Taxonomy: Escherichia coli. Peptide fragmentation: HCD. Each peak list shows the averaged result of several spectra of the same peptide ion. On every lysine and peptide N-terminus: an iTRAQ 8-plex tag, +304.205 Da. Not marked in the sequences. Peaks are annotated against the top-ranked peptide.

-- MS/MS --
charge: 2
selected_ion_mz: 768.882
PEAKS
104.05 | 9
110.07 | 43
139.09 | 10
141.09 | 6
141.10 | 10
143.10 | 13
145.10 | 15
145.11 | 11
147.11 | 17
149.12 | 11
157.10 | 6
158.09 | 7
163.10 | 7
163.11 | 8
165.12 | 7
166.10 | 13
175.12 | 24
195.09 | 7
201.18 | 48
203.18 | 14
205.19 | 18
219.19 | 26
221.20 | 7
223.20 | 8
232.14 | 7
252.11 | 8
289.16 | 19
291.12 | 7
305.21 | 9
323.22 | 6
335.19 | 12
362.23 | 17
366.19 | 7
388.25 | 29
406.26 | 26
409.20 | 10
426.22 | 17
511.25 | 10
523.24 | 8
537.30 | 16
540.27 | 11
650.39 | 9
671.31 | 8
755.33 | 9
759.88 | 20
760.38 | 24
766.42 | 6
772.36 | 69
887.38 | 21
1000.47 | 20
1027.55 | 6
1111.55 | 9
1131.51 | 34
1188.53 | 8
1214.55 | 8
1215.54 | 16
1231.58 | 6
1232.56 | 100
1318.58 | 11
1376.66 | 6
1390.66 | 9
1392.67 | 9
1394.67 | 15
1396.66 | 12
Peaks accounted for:
y1 +R 175.12
y2 +G 232.14
y3 +G 289.16
y4 +H 426.22
y5 +N 540.27
y6 +M 671.31
y7 +T 772.36
y8 +D 887.38
y9 +L 1000.47
y10 +M 1131.51
b1 +T 406.26
b2 +M 537.30
b3 +L 650.39
b7 1111.55
y1-NH3 158.09
y4-NH3 409.20
y5-NH3 523.24
y7-NH3 755.33
b8-NH3 1231.58
precursor-H2O++ 759.88
precursor-NH3++ 760.38
int. HG 195.09
int. NH 252.11
immonium M 104.05
immonium H 110.07
tag ion 305.21
Proposed peptide: TMLDTMNHGGR - 99%
PTMs: only the fixed ones
Calculated mass: 1535.7491 Da
Intensity explained: 45%
Backbone bonds with an ion: 10 of 10
From protein: L-threonine 3-dehydrogenase (tdh, P07913)
Location: 248-258
Taxon: Escherichia coli
Order not shown by the fragments: none